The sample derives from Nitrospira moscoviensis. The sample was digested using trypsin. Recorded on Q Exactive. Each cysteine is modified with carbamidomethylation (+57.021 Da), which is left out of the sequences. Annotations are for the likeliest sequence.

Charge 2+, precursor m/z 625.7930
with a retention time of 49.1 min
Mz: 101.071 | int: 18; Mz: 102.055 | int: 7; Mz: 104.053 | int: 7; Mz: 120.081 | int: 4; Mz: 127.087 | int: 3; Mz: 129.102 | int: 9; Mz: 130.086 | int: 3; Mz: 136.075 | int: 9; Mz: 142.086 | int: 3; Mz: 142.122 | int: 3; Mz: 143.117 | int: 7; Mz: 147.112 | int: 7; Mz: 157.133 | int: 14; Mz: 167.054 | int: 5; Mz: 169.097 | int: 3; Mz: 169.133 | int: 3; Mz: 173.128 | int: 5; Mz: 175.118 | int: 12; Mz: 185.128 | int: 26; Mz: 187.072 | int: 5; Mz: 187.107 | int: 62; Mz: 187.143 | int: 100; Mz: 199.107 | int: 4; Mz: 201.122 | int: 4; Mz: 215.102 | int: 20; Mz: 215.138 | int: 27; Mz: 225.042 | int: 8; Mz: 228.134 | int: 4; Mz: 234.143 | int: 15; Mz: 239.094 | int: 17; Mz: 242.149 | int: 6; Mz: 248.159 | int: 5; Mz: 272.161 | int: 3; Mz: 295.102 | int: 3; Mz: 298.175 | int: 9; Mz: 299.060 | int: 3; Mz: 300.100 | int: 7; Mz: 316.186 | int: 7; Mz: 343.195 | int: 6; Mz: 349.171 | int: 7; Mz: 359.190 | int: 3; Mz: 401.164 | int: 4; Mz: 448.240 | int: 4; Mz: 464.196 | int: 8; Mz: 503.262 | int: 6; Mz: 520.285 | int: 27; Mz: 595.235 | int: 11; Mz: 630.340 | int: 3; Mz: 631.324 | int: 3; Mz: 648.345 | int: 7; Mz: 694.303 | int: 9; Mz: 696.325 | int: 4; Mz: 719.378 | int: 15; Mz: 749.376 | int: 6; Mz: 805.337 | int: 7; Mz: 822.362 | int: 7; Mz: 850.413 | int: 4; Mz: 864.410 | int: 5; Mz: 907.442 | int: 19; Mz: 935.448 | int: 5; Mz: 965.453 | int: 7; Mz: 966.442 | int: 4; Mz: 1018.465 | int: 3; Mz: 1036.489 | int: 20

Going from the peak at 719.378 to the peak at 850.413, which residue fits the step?
Gap: 131.035 | Match: methionine (M) | Residue mass: 131.040

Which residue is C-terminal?
Arginine, symbol R.

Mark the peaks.
175.12 [y1 +R] | 520.29 [y4 +PTF] | 648.35 [y5 +Q] | 719.38 [y6 +A] | 850.41 [y7 +M] | 907.44 [y8 +G] | 1036.49 [y9 +E] | 215.10 [b2 +DV] | 401.16 [b4 +EG] | 503.26 [y4-17] | 630.34 [y5-18] | 631.32 [y5-17] | 1018.47 [y9-18] | 187.11 [a2] | 101.07 [imm. Q] | 102.06 [imm. E] | 104.05 [imm. M] | 120.08 [imm. F]

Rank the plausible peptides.
DVEGMAQPTFR
Estimated confidence: 99%
Probably co-isolated: TITLQVMDDSK, charge 2, m/z 625.82; its peaks: 147.11 [y1] | 215.14 [b2] | 234.14 [y2] | 316.19 [b3] | 349.17 [y3] | 464.20 [y4] | 595.24 [y5] | 694.30 [y6] | 822.36 [y7] | 935.45 [y8]